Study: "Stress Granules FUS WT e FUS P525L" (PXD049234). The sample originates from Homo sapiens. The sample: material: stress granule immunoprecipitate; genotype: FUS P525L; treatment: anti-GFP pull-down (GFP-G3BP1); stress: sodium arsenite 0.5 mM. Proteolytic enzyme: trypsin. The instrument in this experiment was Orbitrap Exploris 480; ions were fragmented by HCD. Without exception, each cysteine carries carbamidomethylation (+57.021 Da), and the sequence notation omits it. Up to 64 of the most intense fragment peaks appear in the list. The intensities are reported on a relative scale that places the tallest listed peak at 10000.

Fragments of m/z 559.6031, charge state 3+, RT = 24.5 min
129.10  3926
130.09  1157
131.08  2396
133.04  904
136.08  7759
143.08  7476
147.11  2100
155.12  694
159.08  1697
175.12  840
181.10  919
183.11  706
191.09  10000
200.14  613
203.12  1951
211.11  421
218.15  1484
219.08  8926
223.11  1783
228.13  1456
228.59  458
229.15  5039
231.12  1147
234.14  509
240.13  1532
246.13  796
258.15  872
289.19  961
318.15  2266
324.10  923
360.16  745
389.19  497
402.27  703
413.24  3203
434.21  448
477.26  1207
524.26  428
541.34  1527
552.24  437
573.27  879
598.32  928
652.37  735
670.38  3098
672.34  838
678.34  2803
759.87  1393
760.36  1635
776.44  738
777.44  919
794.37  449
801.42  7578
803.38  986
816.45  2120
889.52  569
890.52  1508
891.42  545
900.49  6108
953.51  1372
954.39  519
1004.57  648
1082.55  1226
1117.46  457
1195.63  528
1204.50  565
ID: ASYCIEHGDLELAAK (0.99)
Matched intensity: 32% | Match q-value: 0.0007 | Taxon: Homo sapiens | Neutral mass: 1675.787 Da | Cleavage: one end was not made by the enzyme | Residues whose order the peaks leave open: G8-E11
Peak identities: 147.11 -> y1 | 218.15 -> y2 | 289.19 -> y3 | 402.27 -> y4 | 816.45 -> y8 | 953.51 -> y9 | 477.26 -> y9 2+ | 1082.55 -> y10 | 1195.63 -> y11 | 598.32 -> y11 2+ | 678.34 -> y12 2+ | 759.87 -> y13 2+ | 803.38 -> y14 2+ | 159.08 -> b2 | 129.10 -> y1-H2O | 130.09 -> y1-NH3 | 200.14 -> y2-H2O | 794.37 -> y14-H2O 2+ | 131.08 -> a2 | 133.04 -> imm. C(cam) | 136.08 -> imm. Y | 760.36 -> y13 2+ M+1